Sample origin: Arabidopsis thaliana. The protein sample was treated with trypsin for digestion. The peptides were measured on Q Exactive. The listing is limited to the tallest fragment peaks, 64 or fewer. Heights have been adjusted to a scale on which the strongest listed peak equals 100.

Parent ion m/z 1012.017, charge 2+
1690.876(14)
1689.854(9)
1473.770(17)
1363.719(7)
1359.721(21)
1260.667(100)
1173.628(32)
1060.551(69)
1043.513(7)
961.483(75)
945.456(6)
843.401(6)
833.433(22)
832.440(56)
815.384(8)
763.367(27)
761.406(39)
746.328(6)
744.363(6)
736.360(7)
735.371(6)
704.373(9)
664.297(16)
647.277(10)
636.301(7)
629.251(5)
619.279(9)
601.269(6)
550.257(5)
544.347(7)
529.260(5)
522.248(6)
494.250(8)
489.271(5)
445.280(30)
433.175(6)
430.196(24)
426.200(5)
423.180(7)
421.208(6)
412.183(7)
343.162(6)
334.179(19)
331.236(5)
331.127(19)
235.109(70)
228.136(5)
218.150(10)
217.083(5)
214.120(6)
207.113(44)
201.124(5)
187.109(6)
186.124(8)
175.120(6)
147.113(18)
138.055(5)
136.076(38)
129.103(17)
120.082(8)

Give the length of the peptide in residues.
It has 19 residues.

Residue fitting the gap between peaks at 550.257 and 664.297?
Gap 114.040: asparagine (N), residue mass 114.043.

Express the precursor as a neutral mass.
Neutral mass = 2 × (m/z − 1.00728) = 2022.019 Da.

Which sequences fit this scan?
1. AYVSENVSLVEAGC[Carbamidomethyl]VNLAK 0.99

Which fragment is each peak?
- y(1)-H2O, 129.103
- Y immonium, 136.076
- y(1), 147.113
- NV-CO internal, 186.124
- VS internal, 187.109
- y(2)-NH3, 201.124
- a(2), 207.113
- NV internal, 214.120
- SE internal, 217.083
- y(2), 218.150
- NL internal, 228.136
- b(2), 235.109
- SEN internal, 331.127
- y(3), 331.236
- b(3), 334.179
- ENV internal, 343.162
- b(4), 421.208
- VSEN internal, 430.196
- y(4), 445.280
- y(5), 544.347
- b(5), 550.257
- a(6), 636.301
- b(6)-NH3, 647.277
- b(6), 664.297
- y(6), 704.373
- a(7), 735.371
- y(7), 761.406
- b(7), 763.367
- y(8), 832.440
- y(9), 961.483
- y(10)-NH3, 1043.513
- y(10), 1060.551
- y(11), 1173.628
- y(12), 1260.667
- y(13), 1359.721
- y(14), 1473.770
- y(16), 1689.854

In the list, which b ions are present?
b2, b3, b4, b5, b6 and b7.

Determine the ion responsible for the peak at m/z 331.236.
Peak m/z 331.236 -> y(3): the last 3 residues (LAK), charge 1+.

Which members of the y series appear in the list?
y1, y2, y3, y4, y5, y6, y7, y8, y9, y10, y11, y12, y13, y14 and y16.